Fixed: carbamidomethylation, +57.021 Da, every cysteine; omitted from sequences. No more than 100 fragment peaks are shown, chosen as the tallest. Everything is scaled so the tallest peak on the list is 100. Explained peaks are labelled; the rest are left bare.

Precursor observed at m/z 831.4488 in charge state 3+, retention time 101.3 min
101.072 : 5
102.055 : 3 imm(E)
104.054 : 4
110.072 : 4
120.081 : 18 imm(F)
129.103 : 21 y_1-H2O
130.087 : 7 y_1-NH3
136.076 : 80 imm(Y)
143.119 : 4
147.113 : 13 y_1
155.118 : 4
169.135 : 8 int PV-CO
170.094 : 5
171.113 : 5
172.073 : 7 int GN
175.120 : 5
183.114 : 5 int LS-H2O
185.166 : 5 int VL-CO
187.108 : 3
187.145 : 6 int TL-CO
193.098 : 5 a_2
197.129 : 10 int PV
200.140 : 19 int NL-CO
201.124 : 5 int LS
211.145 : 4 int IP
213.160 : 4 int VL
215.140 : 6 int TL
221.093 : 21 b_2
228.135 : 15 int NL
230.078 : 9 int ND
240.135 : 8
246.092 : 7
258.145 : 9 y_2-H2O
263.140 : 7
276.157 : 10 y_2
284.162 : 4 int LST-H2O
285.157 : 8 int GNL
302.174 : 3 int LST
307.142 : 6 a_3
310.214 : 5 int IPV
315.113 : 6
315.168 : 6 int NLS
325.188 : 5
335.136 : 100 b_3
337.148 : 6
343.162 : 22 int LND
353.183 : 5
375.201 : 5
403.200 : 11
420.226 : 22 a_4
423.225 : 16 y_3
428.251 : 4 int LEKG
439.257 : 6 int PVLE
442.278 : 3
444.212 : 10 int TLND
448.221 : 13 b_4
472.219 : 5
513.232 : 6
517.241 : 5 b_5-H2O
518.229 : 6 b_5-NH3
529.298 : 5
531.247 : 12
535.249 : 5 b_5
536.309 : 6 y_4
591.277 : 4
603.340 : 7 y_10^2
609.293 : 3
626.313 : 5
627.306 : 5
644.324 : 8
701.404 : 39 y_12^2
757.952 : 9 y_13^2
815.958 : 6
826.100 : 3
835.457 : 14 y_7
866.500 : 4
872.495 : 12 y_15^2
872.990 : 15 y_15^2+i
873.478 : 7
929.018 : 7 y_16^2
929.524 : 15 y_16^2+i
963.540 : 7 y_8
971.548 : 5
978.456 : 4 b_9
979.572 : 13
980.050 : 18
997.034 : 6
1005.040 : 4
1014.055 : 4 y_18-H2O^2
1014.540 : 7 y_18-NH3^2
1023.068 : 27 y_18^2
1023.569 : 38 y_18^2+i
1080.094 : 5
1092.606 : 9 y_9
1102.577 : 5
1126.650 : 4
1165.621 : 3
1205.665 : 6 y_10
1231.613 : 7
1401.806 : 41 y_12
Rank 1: YGNLSTLNDIPVLEKGEIIFEK
Est. probability: 99%
Molecular formula: C114H182N26O36; Monoisotopic mass: 2491.3210 Da; Error: +1.4 ppm; Intensity explained: 76%; Bonds covered: 16 of 21; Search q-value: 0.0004; Protein's organism: Marchantia polymorpha; Measured neutral mass: 2491.325 Da; Residues whose order the peaks leave open: Y1-G2, N8-D9, P11-V12, G16-I18

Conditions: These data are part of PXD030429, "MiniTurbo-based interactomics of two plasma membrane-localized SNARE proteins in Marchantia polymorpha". The material is from Marchantia polymorpha. Peptides were generated by digestion with trypsin. Instrument: Q Exactive (fragmentation by HCD).